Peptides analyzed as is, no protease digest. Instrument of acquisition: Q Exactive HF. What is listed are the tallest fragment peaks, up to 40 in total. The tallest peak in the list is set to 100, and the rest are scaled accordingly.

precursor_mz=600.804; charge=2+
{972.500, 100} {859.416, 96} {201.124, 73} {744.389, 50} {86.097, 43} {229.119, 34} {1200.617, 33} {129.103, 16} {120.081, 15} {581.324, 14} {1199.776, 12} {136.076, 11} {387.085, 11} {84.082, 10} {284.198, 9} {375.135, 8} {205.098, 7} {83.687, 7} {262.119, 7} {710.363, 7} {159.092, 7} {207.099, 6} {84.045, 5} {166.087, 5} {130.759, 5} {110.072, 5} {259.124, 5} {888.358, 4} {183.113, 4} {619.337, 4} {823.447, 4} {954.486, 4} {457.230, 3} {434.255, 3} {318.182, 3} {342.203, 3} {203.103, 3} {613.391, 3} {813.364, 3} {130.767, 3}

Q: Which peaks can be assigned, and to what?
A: 434.255 = y3, 581.324 = y4, 744.389 = y5, 859.416 = y6, 972.500 = y7, 229.119 = b2, 342.203 = b3, 457.230 = b4, 954.486 = y7-H2O, 201.124 = a2, 1200.617 = precursor, 84.082 = imm. K-NH3, 86.097 = imm. L/I, 120.081 = imm. F, 136.076 = imm. Y

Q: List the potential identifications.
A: DIIDYFRKM, 90%

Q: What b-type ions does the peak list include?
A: b2, b3 and b4.

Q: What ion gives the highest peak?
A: The peak at m/z 972.500 is assigned to y7, which represents the last 7 residues (IDYFRKM), charge 1+.